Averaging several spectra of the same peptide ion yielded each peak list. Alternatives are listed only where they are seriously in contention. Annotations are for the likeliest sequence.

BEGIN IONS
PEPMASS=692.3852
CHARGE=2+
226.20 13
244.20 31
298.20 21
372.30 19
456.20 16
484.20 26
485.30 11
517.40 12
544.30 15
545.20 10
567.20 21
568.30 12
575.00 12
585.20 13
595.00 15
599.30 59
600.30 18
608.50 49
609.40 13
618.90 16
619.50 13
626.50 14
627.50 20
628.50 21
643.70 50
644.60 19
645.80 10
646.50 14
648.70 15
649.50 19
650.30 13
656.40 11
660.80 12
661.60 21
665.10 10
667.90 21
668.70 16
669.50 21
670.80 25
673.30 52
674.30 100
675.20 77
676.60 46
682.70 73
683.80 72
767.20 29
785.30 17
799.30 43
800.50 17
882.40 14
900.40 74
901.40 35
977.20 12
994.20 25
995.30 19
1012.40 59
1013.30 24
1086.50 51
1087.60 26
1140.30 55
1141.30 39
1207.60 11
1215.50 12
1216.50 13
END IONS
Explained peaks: y2 +PK 244.20, y3 +K 372.30, y5 +NI 599.30, y7 +TV 799.30, y8 +T 900.40, y9 +W 1086.50, y10 +E 1215.50, y10++ 608.50, y11++ +A 643.70, b3 +PAE 298.20, b4 +W 484.20, b5 +T 585.20, b7 +TV 785.30, b9 +NI 1012.40, b10 +K 1140.30, b5-H2O 567.20, b7-H2O 767.20, a4 456.20, y8-H2O or b8-NH3 882.40, y5 isotope 600.30, y8 isotope 901.40, b9 isotope 1013.30, y9 isotope 1087.60, b10 isotope 1141.30
Likeliest peptide: PAEWTTVNIKPK
Reliability: very strong
Protein: Sulfate adenylyltransferase (sua1, P78937); Location: 459-470; Organism: Schizosaccharomyces pombe

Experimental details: Species of origin: Schizosaccharomyces pombe. Fragmentation method: CID. Fragment tolerance: 0.5 m/z.